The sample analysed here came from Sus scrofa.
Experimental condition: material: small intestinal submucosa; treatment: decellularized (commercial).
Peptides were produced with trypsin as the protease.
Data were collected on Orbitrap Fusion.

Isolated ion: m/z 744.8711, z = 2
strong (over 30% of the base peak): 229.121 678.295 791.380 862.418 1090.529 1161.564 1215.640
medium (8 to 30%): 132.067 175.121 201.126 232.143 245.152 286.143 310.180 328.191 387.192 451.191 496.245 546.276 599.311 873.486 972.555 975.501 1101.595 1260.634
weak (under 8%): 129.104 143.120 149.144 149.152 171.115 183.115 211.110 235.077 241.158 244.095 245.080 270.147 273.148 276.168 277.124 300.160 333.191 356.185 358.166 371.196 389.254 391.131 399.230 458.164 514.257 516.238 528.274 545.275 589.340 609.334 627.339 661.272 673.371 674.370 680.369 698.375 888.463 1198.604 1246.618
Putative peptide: EVVADLALPM[Dioxidation]ADGR [fairly confident, 85%]
PTMs: dioxidation on M10 | Chemical formula: C62H105N17O23S | Precursor mass error: -0.9 ppm | Explained intensity: 65% | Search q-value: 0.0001 | Residues whose order the peaks leave open: E1-V2, P9-D12
Annotation:
143.120 internal VA-CO
171.115 internal VA
175.121 y1
201.126 a2
211.110 b2-H2O
229.121 b2
232.143 y2
235.077 internal M[Dioxidation]A
244.095 internal ADG
286.143 internal VAD
300.160 internal ADL
310.180 b3-H2O
328.191 b3
371.196 internal ADLA
387.192 y7-H2O++
399.230 b4
496.245 b5-H2O
514.257 b5
609.334 b6-H2O
627.339 b6
661.272 y6-NH3
678.295 y6
680.369 b7-H2O
698.375 b7
791.380 y7
862.418 y8
975.501 y9
1090.529 y10
1161.564 y11
1260.634 y12